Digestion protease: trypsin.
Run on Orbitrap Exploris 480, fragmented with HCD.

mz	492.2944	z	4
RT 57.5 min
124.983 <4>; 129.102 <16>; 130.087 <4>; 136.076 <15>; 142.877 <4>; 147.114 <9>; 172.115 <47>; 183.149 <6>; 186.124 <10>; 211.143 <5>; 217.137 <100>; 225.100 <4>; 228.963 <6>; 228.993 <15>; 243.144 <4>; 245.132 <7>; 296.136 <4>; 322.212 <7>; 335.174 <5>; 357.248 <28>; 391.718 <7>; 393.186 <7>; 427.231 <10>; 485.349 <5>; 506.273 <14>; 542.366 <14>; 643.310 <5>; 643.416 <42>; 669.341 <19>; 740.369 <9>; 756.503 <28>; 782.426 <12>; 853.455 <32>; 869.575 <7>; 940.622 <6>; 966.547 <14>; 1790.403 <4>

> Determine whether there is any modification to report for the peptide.
None.

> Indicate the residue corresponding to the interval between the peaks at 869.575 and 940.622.
Delta = 71.047; match: alanine (A) (residue mass 71.037).

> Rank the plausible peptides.
  MIPSHAIYLALLTGKPIK: almost certain, 99%

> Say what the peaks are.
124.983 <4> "none"; 129.102 <16> "y1-H2O"; 130.087 <4> "y1-NH3"; 136.076 <15> "immonium Y"; 142.877 <4> "none"; 147.114 <9> "y1"; 172.115 <47> "none"; 183.149 <6> "internal IP-CO"; 186.124 <10> "internal GK"; 211.143 <5> "internal IP"; 217.137 <100> "a2"; 225.100 <4> "internal SH"; 228.963 <6> "none"; 228.993 <15> "none"; 243.144 <4> "none"; 245.132 <7> "b2"; 296.136 <4> "internal SHA"; 322.212 <7> "y6^2"; 335.174 <5> "none"; 357.248 <28> "y3"; 391.718 <7> "none"; 393.186 <7> "none"; 427.231 <10> "none"; 485.349 <5> "y4"; 506.273 <14> "internal PSHAI"; 542.366 <14> "y5"; 643.310 <5> "none"; 643.416 <42> "y6"; 669.341 <19> "internal PSHAIY"; 740.369 <9> "none"; 756.503 <28> "y7"; 782.426 <12> "none"; 853.455 <32> "none"; 869.575 <7> "y8"; 940.622 <6> "y9"; 966.547 <14> "none"; 1790.403 <4> "none"

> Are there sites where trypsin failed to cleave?
None present.

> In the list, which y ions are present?
y1, y3, y4, y5, y6, y7, y8 and y9.

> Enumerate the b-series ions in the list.
b2.